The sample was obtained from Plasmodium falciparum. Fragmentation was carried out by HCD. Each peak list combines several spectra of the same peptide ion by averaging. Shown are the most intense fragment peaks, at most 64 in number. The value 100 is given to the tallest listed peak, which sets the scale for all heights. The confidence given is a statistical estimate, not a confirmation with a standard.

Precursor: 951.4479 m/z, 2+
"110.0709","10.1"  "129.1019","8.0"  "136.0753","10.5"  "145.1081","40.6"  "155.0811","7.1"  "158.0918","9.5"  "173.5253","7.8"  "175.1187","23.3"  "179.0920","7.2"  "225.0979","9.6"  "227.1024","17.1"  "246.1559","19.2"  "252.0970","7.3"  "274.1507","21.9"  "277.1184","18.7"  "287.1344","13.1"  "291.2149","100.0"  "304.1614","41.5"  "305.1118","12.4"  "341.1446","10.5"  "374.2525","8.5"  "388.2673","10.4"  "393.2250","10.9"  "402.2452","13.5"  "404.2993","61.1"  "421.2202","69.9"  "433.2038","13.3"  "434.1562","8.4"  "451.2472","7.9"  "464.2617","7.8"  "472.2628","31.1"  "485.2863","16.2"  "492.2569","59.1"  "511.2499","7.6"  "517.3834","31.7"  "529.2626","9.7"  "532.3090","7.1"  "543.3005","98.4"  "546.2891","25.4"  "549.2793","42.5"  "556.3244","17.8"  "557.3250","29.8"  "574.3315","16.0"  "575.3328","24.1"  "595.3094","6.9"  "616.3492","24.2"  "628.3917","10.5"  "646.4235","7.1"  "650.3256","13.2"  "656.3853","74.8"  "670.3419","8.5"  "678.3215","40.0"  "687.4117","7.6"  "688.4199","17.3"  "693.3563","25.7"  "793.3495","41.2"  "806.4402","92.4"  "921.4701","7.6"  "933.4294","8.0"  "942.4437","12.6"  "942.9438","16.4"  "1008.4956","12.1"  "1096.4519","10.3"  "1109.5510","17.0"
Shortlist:
#1 (itraq4)-EFAGEDTSDLFLEER (very high, 99%)
Modifications: an iTRAQ 4-plex tag on the N-terminus
Elemental formula: C80[13C]3H124N19[15N]O31
Theoretical neutral mass: 1900.8812 Da
Cleavages seen: 14 of 14
Order not shown by the fragments: none
Peak assignments: 175.12 [y1]; 304.16 [y2]; 433.20 [y3]; 546.29 [y4]; 693.36 [y5]; 806.44 [y6]; 921.47 [y7]; 1008.50 [y8]; 1109.55 [y9]; 274.15 [b1]; 421.22 [b2]; 492.26 [b3]; 549.28 [b4]; 678.32 [b5]; 793.35 [b6]; 1096.45 [b9]; 158.09 [y1-NH3]; 287.13 [y2-NH3]; 529.26 [y4-NH3]; 246.16 [a1]; 393.23 [a2]; 464.26 [a3]; 650.33 [a5]; 942.44 [prec-H2O^2+]; 145.11 [whole tag]; 942.94 [prec-H2O^2+ iso1]